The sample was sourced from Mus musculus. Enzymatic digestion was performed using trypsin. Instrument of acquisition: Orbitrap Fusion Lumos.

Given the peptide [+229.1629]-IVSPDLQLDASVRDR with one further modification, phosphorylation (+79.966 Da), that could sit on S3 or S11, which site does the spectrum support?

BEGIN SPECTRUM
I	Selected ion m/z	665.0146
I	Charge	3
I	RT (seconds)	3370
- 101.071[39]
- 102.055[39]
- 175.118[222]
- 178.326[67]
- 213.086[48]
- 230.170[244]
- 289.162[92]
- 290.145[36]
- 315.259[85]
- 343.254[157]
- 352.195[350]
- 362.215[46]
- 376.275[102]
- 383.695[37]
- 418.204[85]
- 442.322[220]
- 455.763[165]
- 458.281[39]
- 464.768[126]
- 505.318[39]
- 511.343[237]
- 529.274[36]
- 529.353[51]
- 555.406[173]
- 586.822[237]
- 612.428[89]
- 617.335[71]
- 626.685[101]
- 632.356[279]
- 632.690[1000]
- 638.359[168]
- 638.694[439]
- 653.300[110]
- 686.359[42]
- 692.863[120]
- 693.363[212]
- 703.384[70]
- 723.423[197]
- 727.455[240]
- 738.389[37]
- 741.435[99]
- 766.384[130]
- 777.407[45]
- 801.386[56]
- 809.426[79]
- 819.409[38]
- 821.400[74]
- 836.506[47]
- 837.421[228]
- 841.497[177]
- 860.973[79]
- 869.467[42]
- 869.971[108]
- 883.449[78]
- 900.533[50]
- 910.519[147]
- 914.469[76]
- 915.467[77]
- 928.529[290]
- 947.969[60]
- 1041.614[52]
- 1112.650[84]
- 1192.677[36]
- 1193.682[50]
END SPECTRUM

The modification lies on S3, hence [+229.1629]-IVS[+79.9663]PDLQLDASVRDR. Placement on S3 fits y6++ at 352.195, y10++ at 586.822 and y12++ at 692.863; placement on S11 does not.

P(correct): 0.99
Annotation: y1 (175.118), y2 (290.145), y6 (703.384), y6++ (352.195), y10++ (586.822), y12++ (692.863), b1 (343.254), b2 (442.322), b5 (821.400), y6-NH3 (686.359), y7-NH3 (801.386), y8-NH3 (914.469), b3-H3PO4 (511.343), b5-H3PO4 (723.423), b6-H3PO4 (836.506), b9-H3PO4 (1192.677), b14-H3PO4++ (860.973), a1 (315.259), Imm-Q (101.071), tag ion (230.170), y8-NH3 M+1 (915.467), b9-H3PO4 M+1 (1193.682)